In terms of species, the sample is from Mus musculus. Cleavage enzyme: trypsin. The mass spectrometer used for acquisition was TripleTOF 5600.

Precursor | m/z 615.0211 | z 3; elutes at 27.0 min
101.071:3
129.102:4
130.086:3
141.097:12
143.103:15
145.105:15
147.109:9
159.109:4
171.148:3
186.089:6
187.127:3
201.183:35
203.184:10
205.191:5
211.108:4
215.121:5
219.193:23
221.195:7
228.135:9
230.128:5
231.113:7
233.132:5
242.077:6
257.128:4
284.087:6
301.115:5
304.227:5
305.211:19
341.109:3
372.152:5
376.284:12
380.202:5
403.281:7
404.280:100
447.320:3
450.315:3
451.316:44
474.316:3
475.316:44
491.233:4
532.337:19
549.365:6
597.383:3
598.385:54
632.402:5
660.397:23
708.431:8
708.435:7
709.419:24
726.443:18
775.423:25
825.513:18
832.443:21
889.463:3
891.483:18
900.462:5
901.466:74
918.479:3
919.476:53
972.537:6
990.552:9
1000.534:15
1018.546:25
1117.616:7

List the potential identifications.
[iTRAQ8plex]-VAGQDGSVVQFK[iTRAQ8plex]
How sure: 99%

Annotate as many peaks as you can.
101.071 -> Imm-Q; 228.135 -> internal VQ; 301.115 -> internal GQD; 305.211 -> whole tag; 372.152 -> internal AGQD; 376.284 -> a1; 404.280 -> b1; 447.320 -> a2; 451.316 -> y1; 475.316 -> b2; 532.337 -> b3; 598.385 -> y2; 632.402 -> a4; 660.397 -> b4; 708.431 -> y3-H2O; 709.419 -> y3-NH3; 726.443 -> y3; 775.423 -> b5; 825.513 -> y4; 832.443 -> b6; 891.483 -> a7; 901.466 -> b7-H2O; 919.476 -> b7; 990.552 -> a8; 1000.534 -> b8-H2O; 1018.546 -> b8; 1117.616 -> b9

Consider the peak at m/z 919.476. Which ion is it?
m/z 919.476 is identified as b7, representing the first 7 residues (VAGQDGS), charge 1+.